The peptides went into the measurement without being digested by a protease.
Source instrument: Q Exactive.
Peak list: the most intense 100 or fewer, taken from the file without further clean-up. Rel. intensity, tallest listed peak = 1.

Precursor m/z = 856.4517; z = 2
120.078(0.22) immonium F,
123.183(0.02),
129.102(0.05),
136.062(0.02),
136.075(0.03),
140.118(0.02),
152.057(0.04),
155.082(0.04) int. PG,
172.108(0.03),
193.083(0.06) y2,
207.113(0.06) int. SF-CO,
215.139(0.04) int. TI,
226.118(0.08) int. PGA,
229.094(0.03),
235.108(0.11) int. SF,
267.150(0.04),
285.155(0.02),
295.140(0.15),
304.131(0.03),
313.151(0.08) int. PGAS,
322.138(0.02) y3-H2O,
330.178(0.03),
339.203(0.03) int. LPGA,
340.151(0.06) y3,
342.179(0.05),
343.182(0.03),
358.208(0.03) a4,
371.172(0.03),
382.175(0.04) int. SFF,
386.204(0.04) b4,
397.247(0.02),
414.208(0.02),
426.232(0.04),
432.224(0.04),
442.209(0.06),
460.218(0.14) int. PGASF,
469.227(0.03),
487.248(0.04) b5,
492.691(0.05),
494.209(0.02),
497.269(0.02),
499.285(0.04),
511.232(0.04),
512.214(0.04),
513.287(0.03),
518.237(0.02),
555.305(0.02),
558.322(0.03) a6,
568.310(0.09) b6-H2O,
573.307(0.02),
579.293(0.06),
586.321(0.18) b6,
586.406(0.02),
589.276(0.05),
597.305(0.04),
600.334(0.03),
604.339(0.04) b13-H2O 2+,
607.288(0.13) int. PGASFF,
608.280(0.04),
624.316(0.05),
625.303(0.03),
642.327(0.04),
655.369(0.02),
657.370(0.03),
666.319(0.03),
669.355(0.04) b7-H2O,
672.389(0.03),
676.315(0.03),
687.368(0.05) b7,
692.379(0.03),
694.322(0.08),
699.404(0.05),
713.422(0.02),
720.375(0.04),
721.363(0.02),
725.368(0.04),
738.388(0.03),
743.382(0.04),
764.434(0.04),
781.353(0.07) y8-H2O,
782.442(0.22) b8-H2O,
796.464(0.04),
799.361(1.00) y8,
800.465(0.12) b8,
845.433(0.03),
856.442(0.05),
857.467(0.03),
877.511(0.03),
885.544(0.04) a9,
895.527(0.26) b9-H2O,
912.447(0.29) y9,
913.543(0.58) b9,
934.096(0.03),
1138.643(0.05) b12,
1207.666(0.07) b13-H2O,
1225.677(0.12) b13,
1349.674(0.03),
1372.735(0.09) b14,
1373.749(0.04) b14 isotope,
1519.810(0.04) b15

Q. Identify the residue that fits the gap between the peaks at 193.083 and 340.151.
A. Gap 147.068: phenylalanine (F), residue mass 147.068.

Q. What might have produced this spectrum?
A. AGKETVTILPGASFFSS
Chance of being right: 99%

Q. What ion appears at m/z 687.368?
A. The peak at m/z 687.368 belongs to b7, i.e. the first 7 residues (AGKETVT), charge 1+.